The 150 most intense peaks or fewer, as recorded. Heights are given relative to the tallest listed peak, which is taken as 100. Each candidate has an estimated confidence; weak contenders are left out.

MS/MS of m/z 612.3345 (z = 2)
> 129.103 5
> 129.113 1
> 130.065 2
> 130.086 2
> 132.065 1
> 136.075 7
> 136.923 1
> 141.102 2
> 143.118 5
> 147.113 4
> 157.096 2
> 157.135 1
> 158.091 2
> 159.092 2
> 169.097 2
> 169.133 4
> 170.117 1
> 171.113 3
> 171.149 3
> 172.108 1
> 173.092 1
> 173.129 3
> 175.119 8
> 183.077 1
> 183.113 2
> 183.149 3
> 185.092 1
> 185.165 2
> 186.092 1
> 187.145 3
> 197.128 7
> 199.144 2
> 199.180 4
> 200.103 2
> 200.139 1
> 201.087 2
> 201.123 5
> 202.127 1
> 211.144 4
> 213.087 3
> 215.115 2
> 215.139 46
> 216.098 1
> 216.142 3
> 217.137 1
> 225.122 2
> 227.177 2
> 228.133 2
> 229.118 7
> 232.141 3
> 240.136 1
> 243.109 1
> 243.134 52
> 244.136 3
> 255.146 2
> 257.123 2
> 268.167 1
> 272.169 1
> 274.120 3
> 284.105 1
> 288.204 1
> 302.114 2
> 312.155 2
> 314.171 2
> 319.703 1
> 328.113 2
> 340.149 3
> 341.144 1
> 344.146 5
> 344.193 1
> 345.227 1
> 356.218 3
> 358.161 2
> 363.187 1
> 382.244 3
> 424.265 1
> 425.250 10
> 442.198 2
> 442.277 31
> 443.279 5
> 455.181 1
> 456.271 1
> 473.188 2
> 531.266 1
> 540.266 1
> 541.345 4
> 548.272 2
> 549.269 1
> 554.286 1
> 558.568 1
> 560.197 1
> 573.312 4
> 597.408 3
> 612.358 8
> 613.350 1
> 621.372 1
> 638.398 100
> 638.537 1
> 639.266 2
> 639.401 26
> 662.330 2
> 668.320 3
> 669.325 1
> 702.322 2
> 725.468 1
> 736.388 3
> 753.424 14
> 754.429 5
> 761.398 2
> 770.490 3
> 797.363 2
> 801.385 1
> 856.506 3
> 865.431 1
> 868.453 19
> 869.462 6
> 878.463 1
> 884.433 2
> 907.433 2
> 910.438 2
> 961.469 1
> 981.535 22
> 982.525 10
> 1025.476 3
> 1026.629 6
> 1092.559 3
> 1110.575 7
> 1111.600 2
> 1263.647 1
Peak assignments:
y1 175.12
y2 232.14
y3 345.23
y4 442.28
y5 541.35
y6 638.40
y6^2+ 319.70
y7 753.42
y8 868.45
y9 981.54
y10 1110.58
b2 243.13
b3 356.22
y1-17 158.09
y2-17 215.12
y4-18 424.27
y4-17 425.25
y6-17 621.37
y10-18 1092.56
b2-18 225.12
a2 215.14
LG-28 internal 143.12
PV-28 internal 169.13
LG internal 171.11
PL-28 internal 183.15
DP-28 internal 185.09
PV internal 197.13
ID-28 internal 201.12
PL internal 211.14
DP internal 213.09
ID internal 229.12
PLG internal 268.17
DPV internal 312.16
DDP internal 328.11
EID-18 internal 340.15
IDD internal 344.15
EID internal 358.16
EIDD internal 473.19
imm(R) 129.11
ID-28 internal M+1 202.13
a2 M+1 216.14
b2 M+1 244.14
y4 M+1 443.28
y6 M+1 639.40
y7 M+1 754.43
y8 M+1 869.46
Hits:
  IEIDDPVPLGR (99%)
Elemental formula: C54H90N14O18
Calculated monoisotopic mass: 1222.6558 Da
Mass error: -1.1 ppm
Explained intensity: 72%
Bond coverage: 10 of 10
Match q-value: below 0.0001
Protein: Multi-ubiquitin domain-containing protein (Rmet_3358, Q1LHZ6)
Precursor neutral mass: 1222.654 Da

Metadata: The sample under study is from Cupriavidus metallidurans CH34. Experimental condition: medium: Tris-buffered mineral salt medium with sodium gluconate. enzyme=trypsin. Acquired on Orbitrap Exploris 480 with HCD.